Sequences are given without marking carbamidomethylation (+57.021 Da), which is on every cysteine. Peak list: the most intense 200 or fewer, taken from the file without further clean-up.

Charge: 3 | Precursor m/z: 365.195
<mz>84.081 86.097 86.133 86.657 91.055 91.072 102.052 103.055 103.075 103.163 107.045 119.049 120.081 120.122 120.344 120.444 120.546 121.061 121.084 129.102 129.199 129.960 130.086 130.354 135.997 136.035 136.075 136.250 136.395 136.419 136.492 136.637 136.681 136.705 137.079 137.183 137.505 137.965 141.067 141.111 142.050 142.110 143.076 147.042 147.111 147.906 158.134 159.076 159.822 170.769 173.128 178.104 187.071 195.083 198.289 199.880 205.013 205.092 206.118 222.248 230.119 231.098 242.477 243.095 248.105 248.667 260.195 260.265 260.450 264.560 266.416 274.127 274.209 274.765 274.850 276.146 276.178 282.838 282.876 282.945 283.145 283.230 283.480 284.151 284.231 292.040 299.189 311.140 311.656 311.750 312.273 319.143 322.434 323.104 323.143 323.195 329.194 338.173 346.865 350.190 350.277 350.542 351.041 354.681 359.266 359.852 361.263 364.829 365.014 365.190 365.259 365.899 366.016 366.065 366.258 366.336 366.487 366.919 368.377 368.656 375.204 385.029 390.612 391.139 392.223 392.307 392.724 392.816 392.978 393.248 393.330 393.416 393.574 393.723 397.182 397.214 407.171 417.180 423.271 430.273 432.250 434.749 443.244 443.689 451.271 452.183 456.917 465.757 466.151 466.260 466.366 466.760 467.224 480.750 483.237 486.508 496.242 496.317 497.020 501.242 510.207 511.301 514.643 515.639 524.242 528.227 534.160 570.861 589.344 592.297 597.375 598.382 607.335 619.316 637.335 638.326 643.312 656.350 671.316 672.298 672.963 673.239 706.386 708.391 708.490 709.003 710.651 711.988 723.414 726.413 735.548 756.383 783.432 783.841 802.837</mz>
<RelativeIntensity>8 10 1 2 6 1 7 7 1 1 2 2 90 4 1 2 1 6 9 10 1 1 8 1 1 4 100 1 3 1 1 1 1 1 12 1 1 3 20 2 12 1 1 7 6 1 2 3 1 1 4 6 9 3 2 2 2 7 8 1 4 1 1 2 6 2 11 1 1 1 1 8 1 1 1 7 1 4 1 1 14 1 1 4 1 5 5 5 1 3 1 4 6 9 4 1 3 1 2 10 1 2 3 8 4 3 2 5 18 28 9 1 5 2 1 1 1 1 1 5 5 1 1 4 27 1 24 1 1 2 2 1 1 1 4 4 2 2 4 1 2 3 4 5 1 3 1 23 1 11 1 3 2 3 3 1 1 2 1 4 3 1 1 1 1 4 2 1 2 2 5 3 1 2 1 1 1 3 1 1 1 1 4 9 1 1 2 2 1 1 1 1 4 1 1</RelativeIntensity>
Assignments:
- 147.111: y1 +K
- 260.195: y2 +L
- 359.266: y3 +V
- 496.317: y4 +H
- 248.667: y4++
- 597.375: y5 +T
- 299.189: y5++
- 726.413: y6 +E
- 783.432: y7 +G
- 392.223: y7++
- 465.757: y8++ +F
- 311.140: b2 +YF
- 129.102: y1-H2O
- 130.086: y1-NH3
- 708.391: y6-H2O
- 283.145: a2
- 159.076: GE-CO internal
- 187.071: GE internal
- 231.098: ET internal
- 467.224: ETHV internal
- 84.081: imm. K-NH3
- 86.097: imm. L/I
- 120.081: imm. F
- 136.075: imm. Y
- 284.151: a2 isotope
- 392.724: y7++ isotope
- 466.260: y8++ isotope
- 466.760: y8++ 2nd isotope
- 598.382: y5 isotope
Sequence: YFGETHVLK
Assignment confidence: 0.99
Modifications: none | Elemental formula: C52H76N12O14 | Source protein: ABC-type glutamine/glutamate/polar amino acids transport system, ATP-binding protein (glnQ, I3R7B4) | Residues the ladder does not order: none

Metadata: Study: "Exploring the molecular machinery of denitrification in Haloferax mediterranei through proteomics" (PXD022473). The material is from Haloferax mediterranei ATCC 33500. Conditions of this sample: strain: R-4 (ATCC 33500); material: membrane fraction (detergent micelles); genotype: wild type; treatment: anaerobic with 50 mM nitrate (denitrifying); time: 6 days anaerobic incubation; medium: 20% salt water with 0.5% yeast extract; extract: Triton X-100 solubilised membrane proteins; method: reversed-phase peptide LC, positive ESI QTOF, Auto MS/MS. Enzymatic digestion was performed using trypsin. Fragmentation was done with CID.